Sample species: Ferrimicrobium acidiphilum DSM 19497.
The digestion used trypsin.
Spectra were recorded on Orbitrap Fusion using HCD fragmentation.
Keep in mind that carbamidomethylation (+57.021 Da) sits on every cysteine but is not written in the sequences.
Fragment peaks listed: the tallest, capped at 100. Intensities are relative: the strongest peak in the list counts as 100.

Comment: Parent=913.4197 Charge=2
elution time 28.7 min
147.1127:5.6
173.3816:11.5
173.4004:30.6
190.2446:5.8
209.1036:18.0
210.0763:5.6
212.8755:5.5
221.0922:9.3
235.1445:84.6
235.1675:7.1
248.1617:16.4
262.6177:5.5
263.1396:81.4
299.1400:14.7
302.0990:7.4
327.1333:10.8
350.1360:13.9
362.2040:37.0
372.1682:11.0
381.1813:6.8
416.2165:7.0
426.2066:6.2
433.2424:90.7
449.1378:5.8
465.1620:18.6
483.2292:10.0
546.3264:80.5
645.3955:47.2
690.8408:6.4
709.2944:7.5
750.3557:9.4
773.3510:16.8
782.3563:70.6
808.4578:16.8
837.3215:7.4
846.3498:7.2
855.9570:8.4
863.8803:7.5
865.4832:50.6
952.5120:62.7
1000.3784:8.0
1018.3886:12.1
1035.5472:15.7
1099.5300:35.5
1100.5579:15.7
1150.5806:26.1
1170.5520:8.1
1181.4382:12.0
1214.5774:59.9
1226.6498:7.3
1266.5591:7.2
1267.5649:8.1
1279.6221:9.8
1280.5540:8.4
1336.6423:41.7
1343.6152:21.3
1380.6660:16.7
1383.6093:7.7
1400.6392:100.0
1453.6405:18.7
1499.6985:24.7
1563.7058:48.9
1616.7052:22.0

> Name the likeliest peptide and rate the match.
VYYGEDM(+15.99)SGYVIANTK
P(correct): 99%
Runners-up: none

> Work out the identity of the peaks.
mz,ion
147.1127,y1
221.0922,int. YG
235.1445,a2
248.1617,y2
263.1396,b2
299.1400,int. YY-CO
302.0990,int. GED
327.1333,int. YY
350.1360,int. YGE
362.2040,y3
416.2165,y4-NH3
426.2066,b3
433.2424,y4
449.1378,int. GEDM(+15.99)
465.1620,int. YGED
483.2292,b4
546.3264,y5
645.3955,y6
750.3557,y14-CH4SO^2+
773.3510,y14-H2O^2+
782.3563,y14^2+
808.4578,y7
863.8803,y15^2+
865.4832,y8
952.5120,y9
1000.3784,b9-H2O
1018.3886,b9
1035.5472,y10-CH4SO
1150.5806,y11-CH4SO
1181.4382,b10
1214.5774,y11
1279.6221,y12-CH4SO
1336.6423,y13-CH4SO
1343.6152,y12
1383.6093,y13-NH3
1400.6392,y13
1499.6985,y14-CH4SO
1563.7058,y14

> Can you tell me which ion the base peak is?
Peak at m/z 1400.6392, assigned y13: the last 13 residues (GEDMSGYVIANTK), charge 1+.

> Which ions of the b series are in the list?
b2, b3, b4, b9 and b10.

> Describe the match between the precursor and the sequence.
Calculated m/z 913.4193 implies an error of +0.5 ppm.